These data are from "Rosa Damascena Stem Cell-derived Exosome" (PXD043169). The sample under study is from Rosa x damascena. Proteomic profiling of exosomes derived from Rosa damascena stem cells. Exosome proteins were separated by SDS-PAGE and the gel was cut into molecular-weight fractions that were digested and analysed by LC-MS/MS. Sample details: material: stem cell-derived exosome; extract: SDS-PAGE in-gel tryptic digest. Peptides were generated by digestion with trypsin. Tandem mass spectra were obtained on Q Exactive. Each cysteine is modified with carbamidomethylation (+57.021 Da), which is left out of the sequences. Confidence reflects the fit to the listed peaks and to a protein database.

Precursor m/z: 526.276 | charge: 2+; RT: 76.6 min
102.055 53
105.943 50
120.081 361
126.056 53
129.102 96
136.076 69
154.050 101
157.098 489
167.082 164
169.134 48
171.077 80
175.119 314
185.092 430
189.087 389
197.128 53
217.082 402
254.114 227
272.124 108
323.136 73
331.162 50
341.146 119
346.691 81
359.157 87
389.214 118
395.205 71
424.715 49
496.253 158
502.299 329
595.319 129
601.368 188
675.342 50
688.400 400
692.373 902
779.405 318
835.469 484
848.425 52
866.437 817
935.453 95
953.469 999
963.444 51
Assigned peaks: y1 +R 175.12; y3 +VD 389.21; y4 +L 502.30; y5 +V 601.37; y6 +S 688.40; y7 +F 835.47; b2 +SE 217.08; a2 189.09; imm(E) 102.06; imm(F) 120.08
ID: SEFSVLVDR (prob. 99%)
Modifications: none; Calculated mass: 1050.5346 Da; Share of listed intensity explained: 33%; Residues whose order the peaks leave open: S1-E2, V7-D8